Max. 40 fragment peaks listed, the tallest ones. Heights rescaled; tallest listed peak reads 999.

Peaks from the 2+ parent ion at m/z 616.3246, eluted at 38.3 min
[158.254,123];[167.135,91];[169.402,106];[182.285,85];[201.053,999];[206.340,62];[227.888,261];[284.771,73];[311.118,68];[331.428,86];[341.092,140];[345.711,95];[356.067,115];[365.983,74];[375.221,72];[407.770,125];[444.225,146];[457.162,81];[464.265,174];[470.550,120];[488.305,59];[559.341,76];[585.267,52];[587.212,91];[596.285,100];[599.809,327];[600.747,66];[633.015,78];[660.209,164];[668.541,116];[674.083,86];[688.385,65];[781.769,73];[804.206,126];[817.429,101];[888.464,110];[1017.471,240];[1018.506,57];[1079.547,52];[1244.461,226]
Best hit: LTEAEEAIIN(deam)K
Match probability: 85%
Alternatives: nothing close
PTMs: deamidation on N10; Elemental formula: C53H90N12O21; Explained intensity: 9%; Bond coverage: 6 of 10; Protein match: 40S ribosomal protein S8 (RpS8, Q5UAN6); Organism: Bombyx mori; Stretches of unproven order: L1-E3, I9-K11
Peak identities:
[158.254,123] <none>;[167.135,91] <none>;[169.402,106] <none>;[182.285,85] <none>;[201.053,999] <none>;[206.340,62] <none>;[227.888,261] <none>;[284.771,73] <none>;[311.118,68] <none>;[331.428,86] <none>;[341.092,140] <none>;[345.711,95] <none>;[356.067,115] <none>;[365.983,74] <none>;[375.221,72] <y3>;[407.770,125] <none>;[444.225,146] <none>;[457.162,81] <none>;[464.265,174] <none>;[470.550,120] <none>;[488.305,59] <y4>;[559.341,76] <y5>;[585.267,52] <none>;[587.212,91] <none>;[596.285,100] <none>;[599.809,327] <none>;[600.747,66] <none>;[633.015,78] <none>;[660.209,164] <none>;[668.541,116] <none>;[674.083,86] <none>;[688.385,65] <y6>;[781.769,73] <none>;[804.206,126] <none>;[817.429,101] <y7>;[888.464,110] <y8>;[1017.471,240] <none>;[1018.506,57] <none>;[1079.547,52] <none>;[1244.461,226] <none>

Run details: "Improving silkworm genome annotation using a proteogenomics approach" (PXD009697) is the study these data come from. The sample was prepared from Bombyx mori. Enzyme used for proteolysis: trypsin. The instrument used was LTQ Orbitrap.